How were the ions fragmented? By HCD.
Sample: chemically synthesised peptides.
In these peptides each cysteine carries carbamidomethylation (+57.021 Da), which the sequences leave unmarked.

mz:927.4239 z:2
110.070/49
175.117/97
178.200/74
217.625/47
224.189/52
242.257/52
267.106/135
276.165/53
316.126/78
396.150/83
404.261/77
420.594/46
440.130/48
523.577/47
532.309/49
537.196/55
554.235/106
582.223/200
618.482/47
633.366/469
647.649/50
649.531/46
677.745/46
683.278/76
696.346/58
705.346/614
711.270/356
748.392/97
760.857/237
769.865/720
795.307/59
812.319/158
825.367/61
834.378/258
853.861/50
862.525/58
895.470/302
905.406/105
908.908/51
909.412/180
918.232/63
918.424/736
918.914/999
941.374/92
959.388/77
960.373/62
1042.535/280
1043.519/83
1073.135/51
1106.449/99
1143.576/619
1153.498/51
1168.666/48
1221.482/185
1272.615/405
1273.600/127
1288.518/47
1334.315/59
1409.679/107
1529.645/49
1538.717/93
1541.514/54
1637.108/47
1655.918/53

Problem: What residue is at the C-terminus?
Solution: R (arginine).

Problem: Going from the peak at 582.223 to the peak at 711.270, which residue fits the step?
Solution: A difference of 129.047 is observed; it matches glutamate (E), residue mass 129.043.

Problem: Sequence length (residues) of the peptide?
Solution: The peptide is 14 residues long.

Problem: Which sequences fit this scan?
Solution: WEEHETFFDTQKTR
ID confidence: firm, 99%

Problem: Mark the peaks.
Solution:
175.117 → y1
276.165 → y2
404.261 → y3
633.366 → y5
748.392 → y6
895.470 → y7
1042.535 → y8
1143.576 → y9
1272.615 → y10
1409.679 → y11
705.346 → y11^2
1538.717 → y12
769.865 → y12^2
834.378 → y13^2
316.126 → b2
582.223 → b4
711.270 → b5
812.319 → b6
959.388 → b7
1106.449 → b8
1221.482 → b9
760.857 → y12-H2O^2
941.374 → b7-H2O
554.235 → a4
683.278 → a5
918.424 → p-H2O^2
918.914 → p-NH3^2
267.106 → internal-EH
396.150 → internal-EEH
110.070 → immonium H

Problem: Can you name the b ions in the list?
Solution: b2, b4, b5, b6, b7, b8 and b9.

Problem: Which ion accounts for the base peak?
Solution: The peak at m/z 918.914 is p-NH3^2: the whole peptide after loss of ammonia.

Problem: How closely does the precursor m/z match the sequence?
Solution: The error is -2.6 ppm relative to the theoretical m/z of 927.4263.

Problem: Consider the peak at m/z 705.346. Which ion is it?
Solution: Ion y11^2 is the peak at m/z 705.346: the last 11 residues (HETFFDTQKTR), charge 2+.